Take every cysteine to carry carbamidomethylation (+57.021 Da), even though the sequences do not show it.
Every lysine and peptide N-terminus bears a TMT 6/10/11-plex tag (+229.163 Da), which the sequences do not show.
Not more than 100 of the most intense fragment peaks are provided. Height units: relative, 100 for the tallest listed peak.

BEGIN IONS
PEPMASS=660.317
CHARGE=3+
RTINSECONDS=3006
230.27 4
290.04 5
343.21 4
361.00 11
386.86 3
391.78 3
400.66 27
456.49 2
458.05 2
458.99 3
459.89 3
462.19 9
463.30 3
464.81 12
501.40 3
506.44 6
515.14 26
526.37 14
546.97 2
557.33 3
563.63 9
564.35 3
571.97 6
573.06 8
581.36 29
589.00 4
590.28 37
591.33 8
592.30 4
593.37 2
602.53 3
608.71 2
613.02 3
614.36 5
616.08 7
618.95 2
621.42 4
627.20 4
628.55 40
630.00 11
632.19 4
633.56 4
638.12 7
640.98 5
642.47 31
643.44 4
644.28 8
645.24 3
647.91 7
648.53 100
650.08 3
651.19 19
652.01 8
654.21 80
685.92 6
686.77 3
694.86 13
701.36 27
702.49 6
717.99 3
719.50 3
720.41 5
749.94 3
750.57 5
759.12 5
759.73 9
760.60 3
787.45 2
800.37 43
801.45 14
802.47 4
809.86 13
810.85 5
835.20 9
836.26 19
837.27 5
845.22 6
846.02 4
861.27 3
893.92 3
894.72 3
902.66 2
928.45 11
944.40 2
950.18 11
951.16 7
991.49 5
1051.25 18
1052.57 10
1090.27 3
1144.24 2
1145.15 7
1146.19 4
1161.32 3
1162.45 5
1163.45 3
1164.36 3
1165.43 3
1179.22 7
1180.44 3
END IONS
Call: IVDSGVQTDDEETADR
Conf.: 99%
Modifications: only the fixed ones; Formula: C77[13C]4H132N21[15N]O35; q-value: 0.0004; Source protein: Protein piccolo (Pclo, Q9QYX7); Species: Mus musculus; Observed mass: 1977.929 Da
Peak annotations: 290.04 y2+, 343.21 b1+, 361.00 y3+, 400.66 b6++, 462.19 y4+, 463.30 y4+ M+1, 464.81 b7++, 515.14 b8++, 526.37 y9++, 557.33 b3+, 563.63 b9-H2O++, 581.36 y10-H2O++, 590.28 y10++, 644.28 b4+, 645.24 b4+ M+1, 654.21 parent-H2O+++, 694.86 b11++, 701.36 b5+, 702.49 b5+ M+1, 759.73 b12++, 800.37 b6+, 801.45 b6+ M+1, 809.86 b13++ or y15-H2O++, 835.20 y7+, 836.26 b14-H2O++, 928.45 b7+, 950.18 y8+, 951.16 y8+ M+1, 1051.25 y9+

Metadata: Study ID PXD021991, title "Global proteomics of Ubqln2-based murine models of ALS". Species listed for the study: Homo sapiens and Mus musculus. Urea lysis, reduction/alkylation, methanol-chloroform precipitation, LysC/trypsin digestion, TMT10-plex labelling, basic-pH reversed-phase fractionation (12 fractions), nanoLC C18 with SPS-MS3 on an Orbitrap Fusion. Enzyme: trypsin. Note that fragmentation was by CID. MS2 resolution: low (0.5 m/z tolerance).